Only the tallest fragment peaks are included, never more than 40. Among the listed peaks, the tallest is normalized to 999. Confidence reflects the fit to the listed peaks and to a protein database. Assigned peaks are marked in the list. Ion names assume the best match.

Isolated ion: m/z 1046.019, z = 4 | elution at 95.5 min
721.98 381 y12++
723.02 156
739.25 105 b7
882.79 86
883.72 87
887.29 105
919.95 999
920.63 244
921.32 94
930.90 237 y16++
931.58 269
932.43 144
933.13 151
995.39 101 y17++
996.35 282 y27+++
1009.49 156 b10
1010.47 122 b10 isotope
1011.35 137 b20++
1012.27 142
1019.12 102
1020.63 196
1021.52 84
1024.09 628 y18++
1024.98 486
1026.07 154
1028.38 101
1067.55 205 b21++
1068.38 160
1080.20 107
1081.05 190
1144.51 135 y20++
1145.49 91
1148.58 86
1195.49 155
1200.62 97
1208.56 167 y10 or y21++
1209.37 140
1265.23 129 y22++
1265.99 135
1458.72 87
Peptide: QNLLQAAGNVGQASGELLQQIGESDTDPHFQDVLM[Oxidation]QLAK at M+1
Confidence: 40%
Other contenders: Q[Deamidated]NLLQAAGNVGQASGELLQQIGESDTDPHFQDVLM[Oxidation]QLAK (prob. 10%); QNLLQAAGNVGQASGELLQ[Deamidated]QIGESDTDPHFQDVLM[Oxidation]QLAK (prob. 10%); QNLLQAAGN[Deamidated]VGQASGELLQQIGESDTDPHFQDVLM[Oxidation]QLAK (prob. 10%)

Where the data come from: Peptides were produced with trypsin as the protease. MS2 fragmentation method: CID. Expect fragment mass errors of up to 0.5 m/z.